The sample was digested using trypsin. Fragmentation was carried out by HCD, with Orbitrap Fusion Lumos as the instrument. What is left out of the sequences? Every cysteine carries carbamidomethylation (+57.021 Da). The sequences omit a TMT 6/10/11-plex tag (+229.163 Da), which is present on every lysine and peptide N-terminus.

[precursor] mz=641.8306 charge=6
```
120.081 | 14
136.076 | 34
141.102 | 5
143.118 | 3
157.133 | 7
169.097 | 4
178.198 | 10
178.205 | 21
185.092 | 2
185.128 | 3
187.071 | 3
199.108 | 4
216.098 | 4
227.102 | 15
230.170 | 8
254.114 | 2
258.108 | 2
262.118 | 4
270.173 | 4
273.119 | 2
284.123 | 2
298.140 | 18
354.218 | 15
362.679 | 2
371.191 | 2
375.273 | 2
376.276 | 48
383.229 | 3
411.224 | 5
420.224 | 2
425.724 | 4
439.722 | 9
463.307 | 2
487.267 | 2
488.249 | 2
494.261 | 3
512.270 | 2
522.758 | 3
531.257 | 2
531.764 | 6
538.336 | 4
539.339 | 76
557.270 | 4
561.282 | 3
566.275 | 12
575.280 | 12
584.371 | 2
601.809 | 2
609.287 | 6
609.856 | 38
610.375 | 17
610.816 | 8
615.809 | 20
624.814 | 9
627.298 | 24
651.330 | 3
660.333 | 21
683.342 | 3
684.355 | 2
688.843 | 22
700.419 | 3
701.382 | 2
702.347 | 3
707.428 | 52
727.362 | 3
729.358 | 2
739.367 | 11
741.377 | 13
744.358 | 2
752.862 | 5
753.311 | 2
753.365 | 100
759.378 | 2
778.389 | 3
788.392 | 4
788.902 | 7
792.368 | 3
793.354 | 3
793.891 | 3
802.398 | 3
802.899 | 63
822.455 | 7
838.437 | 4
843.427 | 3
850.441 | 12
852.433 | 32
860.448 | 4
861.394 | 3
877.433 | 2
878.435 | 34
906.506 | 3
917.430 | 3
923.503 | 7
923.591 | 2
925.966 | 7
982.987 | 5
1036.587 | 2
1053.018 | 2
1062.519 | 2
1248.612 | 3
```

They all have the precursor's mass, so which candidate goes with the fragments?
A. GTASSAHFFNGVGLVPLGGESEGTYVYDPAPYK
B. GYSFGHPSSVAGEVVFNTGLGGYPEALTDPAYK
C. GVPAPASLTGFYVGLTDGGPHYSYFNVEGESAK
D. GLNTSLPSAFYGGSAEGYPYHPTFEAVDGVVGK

The answer is B, GYSFGHPSSVAGEVVFNTGLGGYPEALTDPAYK. Matching b and y ions: 5 for A, 26 for B, 1 for C and 2 for D.

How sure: confident
Assignments:
immonium F 120.081
immonium Y 136.076
PA-CO internal 141.102
AL-CO internal 157.133
PA internal 169.097
PS internal 185.092
AL internal 185.128
GE internal 187.071
PE-CO internal 199.108
NT internal 216.098
PE internal 227.102
cleaved tag 230.170
AGE internal 258.108
FN internal 262.118
y2(2+) 270.173
NTG internal 273.119
DPA internal 284.123
PEA internal 298.140
y4(2+) 354.218
PSSV internal 371.191
y1 376.276
PEAL internal 411.224
b6(2+) 439.722
b7(2+) 488.249
PEALT internal 512.270
b8-H2O(2+) 522.758
b8(2+) 531.764
y2 539.339
b9-H2O(2+) 566.275
b9(2+) 575.280
y3 610.375
b10-H2O(2+) 615.809
b10(2+) 624.814
PEALTD internal 627.298
b11-H2O(2+) 651.330
b11(2+) 660.333
b4 684.355
b12(2+) 688.843
y4 707.428
b5 741.377
b13-H2O(2+) 744.358
b13(2+) 753.365
b14-H2O(2+) 793.891
b14(2+) 802.899
y5 822.455
b15-H2O(2+) 843.427
a6 850.441
b15(2+) 852.433
b6 878.435
y6 923.503
b16(2+) 925.966
b17(2+) 982.987
y7 1036.587
b19-H2O(2+) 1053.018
b8 1062.519
b10 1248.612